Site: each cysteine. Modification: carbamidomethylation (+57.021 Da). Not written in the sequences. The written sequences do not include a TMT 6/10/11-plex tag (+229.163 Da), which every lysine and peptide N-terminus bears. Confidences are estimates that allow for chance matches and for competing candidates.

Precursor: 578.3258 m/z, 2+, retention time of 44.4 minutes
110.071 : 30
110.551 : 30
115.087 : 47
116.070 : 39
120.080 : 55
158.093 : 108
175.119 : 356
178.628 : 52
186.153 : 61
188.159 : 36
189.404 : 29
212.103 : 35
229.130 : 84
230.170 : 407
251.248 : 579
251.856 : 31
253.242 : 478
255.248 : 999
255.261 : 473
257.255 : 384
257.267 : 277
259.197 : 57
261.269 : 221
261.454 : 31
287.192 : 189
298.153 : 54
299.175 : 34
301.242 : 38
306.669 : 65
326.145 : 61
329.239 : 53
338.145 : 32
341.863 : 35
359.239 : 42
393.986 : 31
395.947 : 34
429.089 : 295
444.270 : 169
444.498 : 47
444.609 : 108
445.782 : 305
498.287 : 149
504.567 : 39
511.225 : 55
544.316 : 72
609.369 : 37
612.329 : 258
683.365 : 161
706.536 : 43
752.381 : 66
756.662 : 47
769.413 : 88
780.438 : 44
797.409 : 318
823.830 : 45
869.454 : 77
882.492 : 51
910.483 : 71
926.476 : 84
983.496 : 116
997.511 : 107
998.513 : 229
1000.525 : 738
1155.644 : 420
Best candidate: GPNNANLAR, firm
Calculated mass: 1154.6359 Da | Precursor error: +1.0 ppm | Share of listed intensity explained: 30% | Cleavages seen: 7 of 8 | Protein match: Protein arginine N-methyltransferase 5 (A0A3Q2FK83) | Protein's organism: Cyprinodon variegatus | Measured neutral mass: 1154.637 Da | Order taken from the database: P2-N3
Ion assignments: y1-NH3 at 158.093 | y1 at 175.119 | y2-NH3 at 229.130 | tag ion at 230.170 | a1 at 259.197 | b1 at 287.192 | y3 at 359.239 | b3 at 498.287 | y5 at 544.316 | b4 at 612.329 | b5 at 683.365 | a6 at 769.413 | b6 at 797.409 | y8 at 869.454 | a7 at 882.492 | b7 at 910.483 | precursor at 1155.644

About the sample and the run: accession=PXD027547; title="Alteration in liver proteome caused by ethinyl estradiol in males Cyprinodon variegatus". Source organism: Cyprinodon variegatus. Sample conditions: run type: fraction series; material: liver; sex: male; TMT mix: 5 ethinyl estradiol 100 ng/L pools and 5 solvent control (DMSO) pools; time: 7 days exposure. Peptides were generated by digestion with trypsin. MS used: LTQ Orbitrap Elite.